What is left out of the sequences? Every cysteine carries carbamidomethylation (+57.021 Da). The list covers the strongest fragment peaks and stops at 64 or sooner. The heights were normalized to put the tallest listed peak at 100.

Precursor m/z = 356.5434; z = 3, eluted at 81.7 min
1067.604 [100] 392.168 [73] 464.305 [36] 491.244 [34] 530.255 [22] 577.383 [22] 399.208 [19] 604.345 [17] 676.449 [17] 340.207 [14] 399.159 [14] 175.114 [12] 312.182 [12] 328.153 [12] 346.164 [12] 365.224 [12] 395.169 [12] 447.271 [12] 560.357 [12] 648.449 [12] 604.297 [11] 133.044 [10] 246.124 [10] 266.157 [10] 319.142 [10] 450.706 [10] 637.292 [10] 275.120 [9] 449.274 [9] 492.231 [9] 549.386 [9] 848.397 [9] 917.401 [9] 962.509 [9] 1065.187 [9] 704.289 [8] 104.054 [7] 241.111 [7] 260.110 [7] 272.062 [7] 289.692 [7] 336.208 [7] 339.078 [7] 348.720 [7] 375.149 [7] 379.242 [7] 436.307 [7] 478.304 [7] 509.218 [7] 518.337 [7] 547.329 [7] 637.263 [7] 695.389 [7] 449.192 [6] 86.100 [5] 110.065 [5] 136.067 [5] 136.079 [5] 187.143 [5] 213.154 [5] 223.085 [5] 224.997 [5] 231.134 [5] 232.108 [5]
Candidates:
- KHVVLVCGR (99%)
Molecular formula: C46H82N16O11S
Calculated monoisotopic mass: 1066.6070 Da
Precursor error: +1.3 ppm
Explained intensity: 52%
Bonds covered: 6 of 8
Protein match: tRNA (guanine-N(1)-)-methyltransferase (trmD, O25766)
Residues: 102-110
Observed mass: 1066.608 Da
Fragment annotation: 133.04 is immonium C(cam), 175.11 is y1+, 246.12 is y4++, 266.16 is b2+, 336.21 is internal HVV, 365.22 is b3+, 375.15 is y3-NH3+, 392.17 is y3+, 436.31 is a4+, 447.27 is b8++, 464.31 is b4+, 491.24 is y4+, 549.39 is a5+, 560.36 is b5-NH3+, 577.38 is b5+, 604.35 is y5+, 648.45 is a6+, 676.45 is b6+, 1067.60 is precursor+
Probably mixed in: HHAYQCVMSHR [z=4] - 275.12 is b2+, 312.18 is y2+, 346.16 is b3+, 399.21 is y3+, 509.22 is b4+, 530.26 is y4+, 637.29 is b5+, 917.40 is y7+

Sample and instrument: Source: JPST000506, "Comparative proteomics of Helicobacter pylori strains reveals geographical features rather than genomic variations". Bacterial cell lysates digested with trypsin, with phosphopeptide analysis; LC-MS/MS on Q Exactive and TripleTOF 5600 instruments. Sample conditions: organism: Helicobacter pylori. Proteins were digested with trypsin.